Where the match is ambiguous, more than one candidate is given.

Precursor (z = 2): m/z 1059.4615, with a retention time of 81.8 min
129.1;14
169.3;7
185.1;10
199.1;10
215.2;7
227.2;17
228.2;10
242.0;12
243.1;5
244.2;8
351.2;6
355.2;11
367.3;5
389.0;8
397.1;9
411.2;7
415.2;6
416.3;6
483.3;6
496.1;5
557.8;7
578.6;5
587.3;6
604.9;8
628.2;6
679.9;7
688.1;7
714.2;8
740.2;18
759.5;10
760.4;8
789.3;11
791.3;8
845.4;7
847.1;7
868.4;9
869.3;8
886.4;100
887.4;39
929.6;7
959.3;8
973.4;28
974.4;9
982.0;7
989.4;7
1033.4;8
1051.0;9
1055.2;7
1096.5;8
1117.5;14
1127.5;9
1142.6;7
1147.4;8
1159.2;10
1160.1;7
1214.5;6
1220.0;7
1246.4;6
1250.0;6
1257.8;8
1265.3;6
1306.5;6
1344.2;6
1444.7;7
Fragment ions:
389.0,y3
789.3,y7
886.4,y8
973.4,y9
227.2,b2
355.2,b3
959.3,b9
129.1,y1-H2O
242.0,y2-H2O
587.3,y5-H2O
868.4,y8-H2O
1142.6,y10-NH3
740.2,b7-NH3
1127.5,b10-H2O
1214.5,b11-H2O
199.1,a2
887.4,y8+i
974.4,y9+i
Proposed peptides:
1. (ac)-ALQGDDDDSWSPPSESELK (firm)
PTMs: acetylation on the N-terminus
Formula: C89H132N22O38
Theoretical neutral mass: 2116.9073 Da
Mass error: +0.5 ppm
Matched intensity: 49%
Backbone bonds with an ion: 7 of 18
Protein match: MGC82778 protein (znrd2.L, Q6GNI8)
Location: 2-20
Residues whose order the peaks leave open: A1-L2, G4-S9, P13-S16, E17-K19

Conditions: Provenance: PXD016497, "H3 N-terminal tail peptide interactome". Sample origin: Xenopus laevis. Sample details: material: egg extract; extract: biotinylated H3.3 N-terminal tail peptide pull-down, streptavidin beads. Enzymatic digestion was performed using trypsin. Measured on Orbitrap Fusion (HCD). Fragment tolerance: 0.5 m/z.